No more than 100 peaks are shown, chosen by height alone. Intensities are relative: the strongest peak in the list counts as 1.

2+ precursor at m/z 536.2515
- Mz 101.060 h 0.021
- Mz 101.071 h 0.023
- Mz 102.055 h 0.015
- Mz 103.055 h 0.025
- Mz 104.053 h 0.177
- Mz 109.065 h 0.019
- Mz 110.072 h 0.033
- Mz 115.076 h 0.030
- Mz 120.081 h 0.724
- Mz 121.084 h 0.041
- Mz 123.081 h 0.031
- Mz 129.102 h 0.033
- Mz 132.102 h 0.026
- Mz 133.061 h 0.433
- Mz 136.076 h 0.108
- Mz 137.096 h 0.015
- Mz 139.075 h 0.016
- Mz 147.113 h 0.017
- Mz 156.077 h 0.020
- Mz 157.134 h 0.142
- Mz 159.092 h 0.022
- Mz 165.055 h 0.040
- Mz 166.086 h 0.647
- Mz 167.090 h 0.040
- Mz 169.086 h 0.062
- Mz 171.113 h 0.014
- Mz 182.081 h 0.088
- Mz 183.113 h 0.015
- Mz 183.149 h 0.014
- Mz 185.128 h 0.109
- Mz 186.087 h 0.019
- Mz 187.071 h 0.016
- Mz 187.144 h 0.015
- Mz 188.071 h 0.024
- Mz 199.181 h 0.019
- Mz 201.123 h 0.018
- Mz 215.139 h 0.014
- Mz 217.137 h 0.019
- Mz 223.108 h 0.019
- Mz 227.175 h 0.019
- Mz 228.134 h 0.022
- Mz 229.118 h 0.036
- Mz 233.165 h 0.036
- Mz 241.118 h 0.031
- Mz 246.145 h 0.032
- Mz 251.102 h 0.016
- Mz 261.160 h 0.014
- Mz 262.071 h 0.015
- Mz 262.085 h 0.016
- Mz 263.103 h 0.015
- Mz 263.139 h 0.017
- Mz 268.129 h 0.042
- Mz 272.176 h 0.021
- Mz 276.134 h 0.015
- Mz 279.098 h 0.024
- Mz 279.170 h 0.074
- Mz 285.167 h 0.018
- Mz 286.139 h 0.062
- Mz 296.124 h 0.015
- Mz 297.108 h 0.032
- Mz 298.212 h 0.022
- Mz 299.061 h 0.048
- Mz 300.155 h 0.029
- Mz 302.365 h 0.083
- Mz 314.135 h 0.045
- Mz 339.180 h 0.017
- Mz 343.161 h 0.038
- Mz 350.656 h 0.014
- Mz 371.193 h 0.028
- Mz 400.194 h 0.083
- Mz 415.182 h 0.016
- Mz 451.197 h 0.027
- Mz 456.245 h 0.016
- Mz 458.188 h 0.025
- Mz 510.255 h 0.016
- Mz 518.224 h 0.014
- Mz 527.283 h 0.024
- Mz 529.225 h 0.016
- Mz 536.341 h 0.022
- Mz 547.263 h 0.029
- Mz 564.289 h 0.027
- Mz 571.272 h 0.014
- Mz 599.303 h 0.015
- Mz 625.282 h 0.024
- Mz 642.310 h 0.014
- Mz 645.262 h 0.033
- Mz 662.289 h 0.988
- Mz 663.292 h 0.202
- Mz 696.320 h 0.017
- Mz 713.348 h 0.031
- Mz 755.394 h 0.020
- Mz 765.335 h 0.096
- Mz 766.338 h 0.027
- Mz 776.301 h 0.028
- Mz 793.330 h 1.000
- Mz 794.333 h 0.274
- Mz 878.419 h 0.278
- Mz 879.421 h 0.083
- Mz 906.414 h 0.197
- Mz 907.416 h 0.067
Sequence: RQDFDMIF
Posterior probability: 0.99
Share of listed intensity explained: 66%; Bond coverage: 6 of 7; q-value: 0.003
Peak annotations:
166.086,y1
279.170,y2
285.167,b2
400.194,b3
547.263,b4
662.289,b5
793.330,b6
906.414,b7
261.160,y2-H2O
645.262,b5-NH3
776.301,b6-NH3
765.335,a6
878.419,a7
263.103,internal DF
101.071,imm(Q)
104.053,imm(M)
120.081,imm(F)
121.084,imm(F) 13C
167.090,y1 13C
663.292,b5 13C
766.338,a6 13C
794.333,b6 13C
879.421,a7 13C
907.416,b7 13C

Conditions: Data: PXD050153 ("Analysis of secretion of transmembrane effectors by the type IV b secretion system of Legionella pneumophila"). Taxonomy: Legionella pneumophila. The study asks how transmembrane-domain effectors of Legionella pneumophila are secreted by the type IVb (Dot/Icm) secretion system. Bacterial crude membranes were separated on a sucrose density gradient into 12 fractions, and fractions were analysed by in-gel digestion and LC-MS/MS to profile effector localisation. Some inner membrane samples were urea-extracted before analysis. Proteins were cut into peptides with trypsin. Which instrument and fragmentation? Q Exactive and HCD.